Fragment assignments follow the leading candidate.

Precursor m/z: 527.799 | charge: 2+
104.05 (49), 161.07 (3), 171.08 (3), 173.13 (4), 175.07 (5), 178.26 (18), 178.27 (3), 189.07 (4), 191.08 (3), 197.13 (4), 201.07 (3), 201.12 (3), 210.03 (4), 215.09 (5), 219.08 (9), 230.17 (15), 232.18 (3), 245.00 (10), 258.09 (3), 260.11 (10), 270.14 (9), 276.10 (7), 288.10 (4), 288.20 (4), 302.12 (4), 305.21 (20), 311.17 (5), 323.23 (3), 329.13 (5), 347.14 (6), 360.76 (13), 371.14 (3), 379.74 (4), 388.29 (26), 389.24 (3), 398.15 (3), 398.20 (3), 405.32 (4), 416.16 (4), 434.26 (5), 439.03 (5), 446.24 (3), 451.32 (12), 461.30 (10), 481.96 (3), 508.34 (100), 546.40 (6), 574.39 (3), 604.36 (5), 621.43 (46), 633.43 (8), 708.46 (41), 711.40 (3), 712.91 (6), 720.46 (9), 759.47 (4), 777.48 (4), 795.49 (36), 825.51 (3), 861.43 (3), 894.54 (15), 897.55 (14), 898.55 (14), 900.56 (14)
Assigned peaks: y2 = 508.34, y3 = 621.43, y4 = 708.46, y5 = 795.49, b3 = 260.11, b4 = 347.14, y5-H2O = 777.48, y5-H2O++ = 389.24, b4-H2O = 329.13, b5-H2O = 416.16, int(GM-CO) = 161.07, int(SL-CO) = 173.13, int(SS) = 175.07, int(GM) = 189.07, int(MS-CO) = 191.08, int(MS-H2O) = 201.07, int(SL) = 201.12, int(MS) = 219.08, int(GMS-H2O) = 258.09, int(GMS) = 276.10, int(LK(tmtpro)) = 546.40, int(SLK(tmtpro)) = 633.43, int(SSLK(tmtpro)) = 720.46, Imm-M = 104.05, tag ion = 305.21
Likeliest peptide: AGMSSLK(tmtpro)G
How sure: probable, 95%
Not ruled out: -
Molecular formula: C38[13C]7H80N10[15N]2O14S
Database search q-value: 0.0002
Taxon: Mus musculus
Observed mass: 1053.583 Da
Residues whose order the peaks leave open: A1-M3, K7-G8

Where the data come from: organism=Mus musculus. Sample conditions: material: heart. Digestion: trypsin. For these measurements the instrument was Orbitrap Fusion Lumos and fragmentation was done by HCD.